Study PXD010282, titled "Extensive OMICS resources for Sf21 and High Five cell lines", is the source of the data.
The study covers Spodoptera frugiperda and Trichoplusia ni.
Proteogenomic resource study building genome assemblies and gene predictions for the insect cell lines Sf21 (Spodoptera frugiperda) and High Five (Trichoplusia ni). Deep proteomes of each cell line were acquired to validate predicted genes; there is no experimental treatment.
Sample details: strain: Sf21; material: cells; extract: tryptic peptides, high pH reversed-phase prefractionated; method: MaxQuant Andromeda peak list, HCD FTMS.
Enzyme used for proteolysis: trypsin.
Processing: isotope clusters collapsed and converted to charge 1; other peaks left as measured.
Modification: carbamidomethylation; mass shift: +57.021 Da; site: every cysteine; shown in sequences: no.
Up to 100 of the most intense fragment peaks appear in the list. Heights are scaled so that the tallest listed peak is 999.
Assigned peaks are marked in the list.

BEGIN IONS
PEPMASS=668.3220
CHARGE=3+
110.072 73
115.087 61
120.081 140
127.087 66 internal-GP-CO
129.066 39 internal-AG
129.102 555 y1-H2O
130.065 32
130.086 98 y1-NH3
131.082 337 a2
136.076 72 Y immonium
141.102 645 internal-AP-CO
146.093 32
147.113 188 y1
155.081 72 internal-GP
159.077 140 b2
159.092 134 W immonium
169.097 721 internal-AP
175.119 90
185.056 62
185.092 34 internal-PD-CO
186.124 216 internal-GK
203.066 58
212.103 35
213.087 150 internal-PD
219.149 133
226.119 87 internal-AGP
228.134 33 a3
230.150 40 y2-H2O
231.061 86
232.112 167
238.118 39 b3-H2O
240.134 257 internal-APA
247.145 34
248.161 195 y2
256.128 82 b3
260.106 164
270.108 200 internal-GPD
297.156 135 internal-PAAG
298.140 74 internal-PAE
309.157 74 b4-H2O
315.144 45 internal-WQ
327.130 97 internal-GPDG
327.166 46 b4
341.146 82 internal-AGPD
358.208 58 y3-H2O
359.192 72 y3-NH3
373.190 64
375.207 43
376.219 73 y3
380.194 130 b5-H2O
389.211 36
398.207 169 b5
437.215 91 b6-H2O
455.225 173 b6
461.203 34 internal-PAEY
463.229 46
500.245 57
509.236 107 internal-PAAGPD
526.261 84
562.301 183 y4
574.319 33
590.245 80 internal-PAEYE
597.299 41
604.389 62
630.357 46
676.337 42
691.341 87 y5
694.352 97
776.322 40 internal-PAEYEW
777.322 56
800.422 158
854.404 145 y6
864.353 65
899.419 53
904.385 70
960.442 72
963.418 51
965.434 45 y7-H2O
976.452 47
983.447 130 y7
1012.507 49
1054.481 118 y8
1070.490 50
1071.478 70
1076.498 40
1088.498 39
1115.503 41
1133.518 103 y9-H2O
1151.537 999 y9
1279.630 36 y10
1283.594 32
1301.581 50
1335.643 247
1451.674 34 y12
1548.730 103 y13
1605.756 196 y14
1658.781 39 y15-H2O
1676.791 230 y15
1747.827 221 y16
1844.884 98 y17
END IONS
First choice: SAPAAGPDGKPAEYEWQTK
Estimated probability: 0.99
Elemental formula: C89H131N23O30; Mass error: +0.5 ppm; Explained intensity: 74%; Bond coverage: 16 of 18; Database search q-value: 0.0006; Measured neutral mass: 2001.944 Da